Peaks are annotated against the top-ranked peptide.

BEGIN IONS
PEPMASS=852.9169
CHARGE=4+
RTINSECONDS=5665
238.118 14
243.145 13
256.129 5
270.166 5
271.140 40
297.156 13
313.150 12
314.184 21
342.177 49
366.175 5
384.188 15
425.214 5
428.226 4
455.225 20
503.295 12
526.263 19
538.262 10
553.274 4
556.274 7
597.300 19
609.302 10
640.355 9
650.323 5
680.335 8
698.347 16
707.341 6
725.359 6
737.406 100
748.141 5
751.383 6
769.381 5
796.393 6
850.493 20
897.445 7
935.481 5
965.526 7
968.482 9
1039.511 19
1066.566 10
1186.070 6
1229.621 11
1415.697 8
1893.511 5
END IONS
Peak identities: 503.295: y4; 640.355: y5; 737.406: y6; 850.493: y7; 965.526: y8; 1066.566: y9; 1229.621: y10; 1415.697: y12; 271.140: b4; 342.177: b5; 526.263: b7; 597.300: b8; 725.359: b10; 796.393: b11; 897.445: b12; 968.482: b13; 1039.511: b14; 243.145: y4-18^2+; 707.341: b10-18; 314.184: a5; 238.118: APS-18 internal; 256.129: APS internal; 313.150: PSAG internal; 384.188: PSAGA internal; 455.225: PSAGAA internal
Interpretation: GAAAAPSAGAATAAPSAGAAAAAGTEGEYTDIPHSQIR - good
Chemical formula: C143H226N44O53
Monoisotopic mass: 3407.6342 Da
Backbone bonds with an ion: 17 of 37
Protein match: Acetyltransferase component of pyruvate dehydrogenase complex (CHLRE_09g386735v5, A0A2K3DCF4)
Protein positions: 358-395

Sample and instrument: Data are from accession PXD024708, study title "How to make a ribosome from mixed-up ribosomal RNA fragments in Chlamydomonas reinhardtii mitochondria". The sample was prepared from Chlamydomonas reinhardtii. Peptides were produced with trypsin as the protease. MS instrument: Q Exactive.